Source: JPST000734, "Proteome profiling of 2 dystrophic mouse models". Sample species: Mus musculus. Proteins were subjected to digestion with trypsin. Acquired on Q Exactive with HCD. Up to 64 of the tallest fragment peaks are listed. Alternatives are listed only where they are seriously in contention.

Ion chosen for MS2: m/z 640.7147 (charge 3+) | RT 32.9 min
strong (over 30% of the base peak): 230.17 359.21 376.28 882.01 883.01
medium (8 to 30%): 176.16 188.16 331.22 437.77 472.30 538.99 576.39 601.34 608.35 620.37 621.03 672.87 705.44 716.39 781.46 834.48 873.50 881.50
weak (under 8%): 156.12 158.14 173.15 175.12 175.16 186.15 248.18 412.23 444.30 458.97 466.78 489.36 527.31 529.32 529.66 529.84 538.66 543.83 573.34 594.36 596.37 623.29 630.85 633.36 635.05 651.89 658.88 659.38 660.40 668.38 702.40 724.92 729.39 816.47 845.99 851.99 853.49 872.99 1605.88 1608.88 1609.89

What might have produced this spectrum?
- [TMT6plex]-ELEQK[TMT6plex]EESIK[TMT6plex] [confident]

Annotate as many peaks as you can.
m/z 230.17: whole tag
m/z 376.28: y1
m/z 359.21: b1
m/z 601.34: b3
m/z 331.22: a1
m/z 576.39: y3
m/z 672.87: b7++
m/z 472.30: b2
m/z 705.44: y4
m/z 834.48: y5
m/z 608.35: b6++
m/z 716.39: b8++
m/z 781.46: y9++
m/z 543.83: b5++
m/z 489.36: y2
m/z 660.40: y7++
m/z 444.30: a2
m/z 729.39: b4
m/z 724.92: y8++
m/z 816.47: y5-H2O
m/z 651.89: y7-NH3++
m/z 573.34: a3
m/z 596.37: y6++

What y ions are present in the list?
y1, y2, y3, y4, y5, y6, y7, y8 and y9.

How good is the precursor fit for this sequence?
Taking 640.7134 as the calculated m/z, the error equals +2.0 ppm.